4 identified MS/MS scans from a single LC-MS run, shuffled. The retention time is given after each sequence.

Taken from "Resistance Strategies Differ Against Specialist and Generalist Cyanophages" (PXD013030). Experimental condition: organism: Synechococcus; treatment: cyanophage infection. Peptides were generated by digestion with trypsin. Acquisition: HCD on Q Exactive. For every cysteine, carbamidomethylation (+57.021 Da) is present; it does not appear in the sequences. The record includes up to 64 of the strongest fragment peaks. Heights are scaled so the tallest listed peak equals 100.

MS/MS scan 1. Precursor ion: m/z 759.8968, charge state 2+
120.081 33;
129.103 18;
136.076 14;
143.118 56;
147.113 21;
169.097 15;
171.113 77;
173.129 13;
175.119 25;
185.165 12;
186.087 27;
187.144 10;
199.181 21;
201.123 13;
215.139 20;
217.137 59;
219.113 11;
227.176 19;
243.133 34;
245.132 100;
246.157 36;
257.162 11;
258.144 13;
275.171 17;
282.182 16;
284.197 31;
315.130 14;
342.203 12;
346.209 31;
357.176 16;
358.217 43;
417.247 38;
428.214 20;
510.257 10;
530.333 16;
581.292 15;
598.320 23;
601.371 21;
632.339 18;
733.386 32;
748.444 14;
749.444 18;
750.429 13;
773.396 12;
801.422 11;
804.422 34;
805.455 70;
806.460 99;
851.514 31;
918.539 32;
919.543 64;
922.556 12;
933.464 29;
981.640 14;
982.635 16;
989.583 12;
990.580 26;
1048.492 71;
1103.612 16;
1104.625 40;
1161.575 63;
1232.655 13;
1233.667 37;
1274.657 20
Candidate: MLILDEATSALDAR
ID confidence: 0.99
Fragment ions:
245.13: b2
1048.49: y10
1161.58: y11
217.14: a2
358.22: b3
246.16: y2
804.42: y8
733.39: y7
933.46: y9
175.12: y1
1274.66: y12
632.34: y6
581.29: y11²⁺
342.20: ILD internal
Likely co-fragmented peptide: AVIENALGFALAAQK (2+), giving y1 147.11, b2 171.11, y2 275.17, b3 284.20, y3 346.21, y4 417.25, y5 530.33, b6 598.32, y6 601.37, y8 805.46, y9 918.54, y10 989.58
Elution time: 193.7 minutes

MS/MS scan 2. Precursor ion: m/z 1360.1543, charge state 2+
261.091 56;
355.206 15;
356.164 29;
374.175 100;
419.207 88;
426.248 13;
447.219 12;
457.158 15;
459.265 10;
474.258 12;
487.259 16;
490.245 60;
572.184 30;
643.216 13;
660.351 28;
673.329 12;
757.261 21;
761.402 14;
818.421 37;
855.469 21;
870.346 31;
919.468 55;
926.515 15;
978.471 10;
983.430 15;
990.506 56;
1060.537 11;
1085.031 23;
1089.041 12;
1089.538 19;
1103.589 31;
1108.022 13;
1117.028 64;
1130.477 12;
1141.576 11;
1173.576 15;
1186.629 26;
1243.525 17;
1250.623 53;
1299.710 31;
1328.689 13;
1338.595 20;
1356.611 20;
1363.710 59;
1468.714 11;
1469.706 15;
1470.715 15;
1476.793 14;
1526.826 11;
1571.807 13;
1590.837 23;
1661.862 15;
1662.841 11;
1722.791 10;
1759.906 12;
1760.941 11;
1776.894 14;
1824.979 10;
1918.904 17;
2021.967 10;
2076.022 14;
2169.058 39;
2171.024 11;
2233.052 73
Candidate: EMLLPDDEDANIIM[+15.9949]LATGTGIAPM[+15.9949]R
ID confidence: 0.99
Fragment ions:
374.18: b3
419.21: y3
2233.05: y21
1117.03: y21²⁺
490.25: y4
1363.71: y13
261.09: b2
990.51: y10
919.47: y9
1250.62: y12
2169.06: y21-CH4SO
818.42: y8
1103.59: y11
1299.71: y13-CH4SO
572.18: PDDED internal
356.16: b3-H2O
660.35: y6
1186.63: y12-CH4SO
1085.03: y21-CH4SO²⁺
1590.84: y15
855.47: y9-CH4SO
1338.60: b12-H2O
1356.61: b12
1243.53: b11
487.26: b4
457.16: PDDE internal
1173.58: y22²⁺
1661.86: y16
1476.79: y14
761.40: y7
1776.89: y17
426.25: y4-CH4SO
1108.02: y21-H2O²⁺
1141.58: y22-CH4SO²⁺
459.27: a4
Elution time: 222.9 minutes

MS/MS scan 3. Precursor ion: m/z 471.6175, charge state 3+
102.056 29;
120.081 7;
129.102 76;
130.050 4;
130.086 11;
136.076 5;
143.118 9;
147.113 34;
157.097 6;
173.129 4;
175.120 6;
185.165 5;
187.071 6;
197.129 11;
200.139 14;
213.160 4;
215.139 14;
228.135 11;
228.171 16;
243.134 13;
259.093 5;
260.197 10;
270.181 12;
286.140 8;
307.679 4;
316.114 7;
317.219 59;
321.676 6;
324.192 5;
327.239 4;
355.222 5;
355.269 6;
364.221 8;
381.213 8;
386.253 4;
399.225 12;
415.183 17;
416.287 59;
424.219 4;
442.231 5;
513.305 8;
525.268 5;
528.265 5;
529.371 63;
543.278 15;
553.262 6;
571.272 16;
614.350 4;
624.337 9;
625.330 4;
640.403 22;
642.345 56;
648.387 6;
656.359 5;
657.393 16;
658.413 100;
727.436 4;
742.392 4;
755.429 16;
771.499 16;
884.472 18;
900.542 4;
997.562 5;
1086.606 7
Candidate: VKVGEEIEIVGIK
ID confidence: 0.99
Fragment ions:
658.41: y6
129.10: y1-H2O
529.37: y5
317.22: y3
416.29: y4
642.35: b6
147.11: y1
102.06: Imm-E
640.40: y6-H2O
884.47: b8
415.18: VGEE internal
228.17: b2
771.50: y7
755.43: b7
657.39: y12²⁺
215.14: EI-CO internal
243.13: EI internal
399.23: EIVG internal
270.18: IVG internal
130.09: y1-NH3
260.20: y2
624.34: b6-H2O
286.14: VGE internal
513.31: b5
316.11: GEE internal
1086.61: y10
321.68: b6²⁺
157.10: VG internal
187.07: GE internal
648.39: y12-H2O²⁺
185.17: IV-CO internal
997.56: b9
259.09: EE internal
727.44: a7
386.25: y7²⁺
327.24: b3
900.54: y8
213.16: IV internal
614.35: a6
Elution time: 140.0 minutes

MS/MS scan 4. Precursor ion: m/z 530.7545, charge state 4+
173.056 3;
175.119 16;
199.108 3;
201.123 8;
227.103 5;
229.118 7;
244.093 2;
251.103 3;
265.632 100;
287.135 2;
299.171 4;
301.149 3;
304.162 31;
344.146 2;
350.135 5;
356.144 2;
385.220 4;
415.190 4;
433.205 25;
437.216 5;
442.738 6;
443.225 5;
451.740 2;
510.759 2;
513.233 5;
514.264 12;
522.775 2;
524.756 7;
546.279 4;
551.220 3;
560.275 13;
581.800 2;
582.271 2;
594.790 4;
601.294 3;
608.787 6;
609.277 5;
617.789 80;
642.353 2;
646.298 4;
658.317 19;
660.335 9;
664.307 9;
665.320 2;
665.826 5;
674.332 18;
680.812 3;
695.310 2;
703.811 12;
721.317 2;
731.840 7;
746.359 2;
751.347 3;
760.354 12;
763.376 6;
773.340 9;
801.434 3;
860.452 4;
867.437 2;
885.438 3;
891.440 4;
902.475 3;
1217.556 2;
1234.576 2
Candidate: KGQAEKQDYADIDGAPEER
ID confidence: 0.99
Fragment ions:
265.63: y4²⁺
617.79: b11²⁺
304.16: y2
433.21: y3
658.32: y6
674.33: b12²⁺
175.12: y1
560.28: b10²⁺
760.35: b14²⁺
514.26: b5
773.34: y7
201.12: DI-CO internal
731.84: b13²⁺
229.12: DI internal
524.76: b9²⁺
608.79: b11-H2O²⁺
609.28: b11-NH3²⁺
350.14: DYA internal
443.23: b8²⁺
513.23: y4-NH3
227.10: PE internal
665.83: b12-NH3²⁺
415.19: y3-H2O
385.22: b4
601.29: y5
199.11: PE-CO internal
173.06: DG internal
751.35: b14-H2O²⁺
301.15: y5²⁺
885.44: b8
356.14: PEE internal
244.09: QD internal
642.35: b6
1234.58: b11
665.32: b12-H2O²⁺
287.14: y2-NH3
344.15: DID internal
867.44: b8-H2O
1217.56: b11-NH3
Elution time: 75.6 minutes